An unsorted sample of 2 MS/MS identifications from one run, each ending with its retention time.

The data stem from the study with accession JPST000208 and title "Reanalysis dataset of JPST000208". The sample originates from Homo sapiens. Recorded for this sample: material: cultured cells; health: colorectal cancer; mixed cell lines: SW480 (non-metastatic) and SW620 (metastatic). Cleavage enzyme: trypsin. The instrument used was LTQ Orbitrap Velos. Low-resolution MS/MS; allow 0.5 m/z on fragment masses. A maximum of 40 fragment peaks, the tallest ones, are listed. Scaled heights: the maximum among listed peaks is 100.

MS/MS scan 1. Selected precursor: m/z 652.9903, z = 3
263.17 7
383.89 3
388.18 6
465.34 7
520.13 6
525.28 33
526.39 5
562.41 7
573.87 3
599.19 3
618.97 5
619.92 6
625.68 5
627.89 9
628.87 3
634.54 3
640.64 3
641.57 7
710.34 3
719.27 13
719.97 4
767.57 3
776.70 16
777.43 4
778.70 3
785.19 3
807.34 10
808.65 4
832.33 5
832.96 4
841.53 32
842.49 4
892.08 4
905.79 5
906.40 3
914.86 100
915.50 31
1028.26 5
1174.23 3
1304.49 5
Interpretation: KFEDEYSEYLKHNVR
Reliability: secure, 99%
Annotation:
y(3) 388.18
y(4) 525.28
y(4)^2 263.17
y(6)^2 383.89
y(7)^2 465.34
y(11)^2 719.27
y(13)^2 841.53
y(14)^2 914.86
b(4) 520.13
b(8) 1028.26
b(10) 1304.49
b(14)^2 892.08
y(11)-H2O^2 710.34
y(13)-H2O^2 832.33
y(4) 13C 526.39
Eluted at 37.8 min

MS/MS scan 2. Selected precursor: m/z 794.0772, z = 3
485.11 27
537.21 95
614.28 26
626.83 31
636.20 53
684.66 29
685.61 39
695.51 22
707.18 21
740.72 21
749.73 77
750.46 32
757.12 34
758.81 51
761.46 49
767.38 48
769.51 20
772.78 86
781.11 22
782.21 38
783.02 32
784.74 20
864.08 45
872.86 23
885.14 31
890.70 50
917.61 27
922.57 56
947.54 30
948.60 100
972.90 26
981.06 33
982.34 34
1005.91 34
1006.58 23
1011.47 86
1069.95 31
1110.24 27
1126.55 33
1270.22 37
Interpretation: KLKDGKLVVEC[Carbamidomethyl]VM[Oxidation]NNVTC[Carbamidomethyl]TR
Reliability: secure, 99%
Annotation:
y(4) 537.21
y(5) 636.20
y(7) 864.08
y(8) 1011.47
y(9) 1110.24
y(10) 1270.22
y(12)^2 749.73
y(16)^2 948.60
y(17)^2 1005.91
y(18)^2 1069.95
y(19)^2 1126.55
b(4) 485.11
b(12)^2 685.61
b(13)^2 758.81
b(15)^2 872.86
b(16)^2 922.57
b(17)^2 972.90
y(12)-H2O^2 740.72
Eluted at 32.6 min